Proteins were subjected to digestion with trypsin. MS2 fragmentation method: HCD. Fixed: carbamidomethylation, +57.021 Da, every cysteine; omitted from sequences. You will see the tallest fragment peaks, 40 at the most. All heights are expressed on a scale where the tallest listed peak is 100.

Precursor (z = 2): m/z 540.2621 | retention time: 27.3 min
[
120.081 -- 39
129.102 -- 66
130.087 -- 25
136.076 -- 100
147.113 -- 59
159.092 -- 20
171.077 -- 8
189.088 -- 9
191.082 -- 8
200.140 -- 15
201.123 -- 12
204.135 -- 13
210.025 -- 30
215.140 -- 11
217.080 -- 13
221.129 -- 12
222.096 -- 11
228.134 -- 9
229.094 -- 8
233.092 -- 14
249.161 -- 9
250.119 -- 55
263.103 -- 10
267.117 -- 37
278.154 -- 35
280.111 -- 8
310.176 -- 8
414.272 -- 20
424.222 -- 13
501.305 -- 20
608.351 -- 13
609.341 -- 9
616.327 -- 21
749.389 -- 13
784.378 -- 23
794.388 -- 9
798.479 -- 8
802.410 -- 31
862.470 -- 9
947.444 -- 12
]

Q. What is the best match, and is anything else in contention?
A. {"NYWDSPLGK": "99%"}

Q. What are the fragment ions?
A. y(1) +K 147.11, y(2) +G 204.14, y(4) +PL 414.27, y(5) +S 501.31, y(6) +D 616.33, y(7) +W 802.41, y(1)-H2O 129.10, y(1)-NH3 130.09, a(2) 250.12, imm Y 136.08, imm W 159.09